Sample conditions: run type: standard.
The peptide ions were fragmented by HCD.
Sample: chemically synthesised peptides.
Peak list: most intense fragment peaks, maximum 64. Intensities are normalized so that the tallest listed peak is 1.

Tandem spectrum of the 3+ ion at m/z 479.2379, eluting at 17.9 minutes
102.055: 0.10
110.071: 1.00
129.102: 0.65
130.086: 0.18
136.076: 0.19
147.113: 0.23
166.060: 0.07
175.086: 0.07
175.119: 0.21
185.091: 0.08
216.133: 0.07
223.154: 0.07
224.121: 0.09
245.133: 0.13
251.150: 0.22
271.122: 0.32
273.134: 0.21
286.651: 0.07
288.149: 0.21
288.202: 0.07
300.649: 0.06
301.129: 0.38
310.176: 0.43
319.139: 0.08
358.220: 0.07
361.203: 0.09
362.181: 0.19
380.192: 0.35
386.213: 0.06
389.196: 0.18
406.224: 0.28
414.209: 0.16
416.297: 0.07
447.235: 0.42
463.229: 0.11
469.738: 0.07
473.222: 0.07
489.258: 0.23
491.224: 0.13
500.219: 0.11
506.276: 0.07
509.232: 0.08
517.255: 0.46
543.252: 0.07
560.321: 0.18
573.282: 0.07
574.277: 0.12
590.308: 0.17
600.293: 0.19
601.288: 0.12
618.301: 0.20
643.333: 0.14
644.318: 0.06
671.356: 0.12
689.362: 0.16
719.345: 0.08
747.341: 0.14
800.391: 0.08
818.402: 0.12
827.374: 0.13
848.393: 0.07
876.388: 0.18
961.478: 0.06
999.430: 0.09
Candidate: MRTQTEELHYK [99%]
Chemical formula: C61H98N18O20S
Mass error: -0.5 ppm
Share of listed intensity explained: 76%
Precursor neutral mass: 1434.692 Da
Order taken from the database: M1-R2
Matched peaks: imm E 102.055, imm H 110.071, y1-H2O+ 129.102, y1-NH3+ 130.086, imm Y 136.076, y1+ 147.113, LH-CO internal 223.154, y3++ 224.121, LH internal 251.150, b2-NH3+ 271.122, HY-CO internal 273.134, b2+ 288.149, b5-H2O++ 300.649, HY internal 301.129, y2+ 310.176, a3+ 361.203, ELH-H2O internal 362.181, ELH internal 380.192, RTQ internal 386.213, b3+ 389.196, y3+ 447.235, TEEL internal 473.222, a4+ 489.258, EELH internal 509.232, b4+ 517.255, ELHY internal 543.252, y4+ 560.321, a5+ 590.308, b5-H2O+ 600.293, b5+ 618.301, y10-NH3++ 644.318, y5-H2O+ 671.356, y5+ 689.362, a6+ 719.345, b6+ 747.341, y6-H2O+ 800.391, y6+ 818.402, a7+ 848.393, b7+ 876.388